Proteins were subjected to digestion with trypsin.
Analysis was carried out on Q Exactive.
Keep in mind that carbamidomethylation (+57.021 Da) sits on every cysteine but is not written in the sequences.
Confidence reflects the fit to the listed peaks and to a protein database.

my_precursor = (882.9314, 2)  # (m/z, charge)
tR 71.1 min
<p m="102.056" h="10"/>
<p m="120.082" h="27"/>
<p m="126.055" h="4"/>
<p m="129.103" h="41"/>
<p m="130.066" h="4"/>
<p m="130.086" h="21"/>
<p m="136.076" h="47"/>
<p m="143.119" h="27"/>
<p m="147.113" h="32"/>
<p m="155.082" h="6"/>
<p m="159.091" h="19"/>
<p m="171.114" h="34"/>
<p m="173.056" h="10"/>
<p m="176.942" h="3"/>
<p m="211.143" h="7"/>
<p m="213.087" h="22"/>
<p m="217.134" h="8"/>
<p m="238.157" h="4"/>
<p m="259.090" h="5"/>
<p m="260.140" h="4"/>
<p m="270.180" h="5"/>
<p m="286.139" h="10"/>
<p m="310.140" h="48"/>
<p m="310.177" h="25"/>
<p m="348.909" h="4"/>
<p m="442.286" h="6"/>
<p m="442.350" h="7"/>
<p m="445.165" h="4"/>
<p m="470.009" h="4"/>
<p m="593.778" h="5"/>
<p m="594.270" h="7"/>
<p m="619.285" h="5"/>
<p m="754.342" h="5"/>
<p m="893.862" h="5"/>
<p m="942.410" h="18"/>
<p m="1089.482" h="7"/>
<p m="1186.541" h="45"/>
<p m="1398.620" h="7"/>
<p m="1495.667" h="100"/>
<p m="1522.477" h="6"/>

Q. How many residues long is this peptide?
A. 15 amino acid residues.

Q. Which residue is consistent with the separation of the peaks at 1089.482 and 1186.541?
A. The gap comes to 97.059. The residue that fits is proline (P), residue mass 97.053.

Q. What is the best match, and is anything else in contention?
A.
* GLVPPDPFSTWEEYK (99%)

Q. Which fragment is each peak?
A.
y12	1495.667
internal PPD	310.140
Imm-Y	136.076
y9	1186.541
y1-H2O	129.103
b2	171.114
y1	147.113
Imm-F	120.082
a2	143.119
y2	310.177
internal PD	213.087
y1-NH3	130.086
Imm-W	159.091
y7	942.410
Imm-E	102.056
y11	1398.620
y8	1089.482
internal EE	259.090
y5	754.342
y9²⁺	593.778
internal PFSTW	619.285
b3	270.180

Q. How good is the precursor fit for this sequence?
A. Expected m/z 882.9276; deviation +4.3 ppm.

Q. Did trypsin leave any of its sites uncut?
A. Missed sites: 0.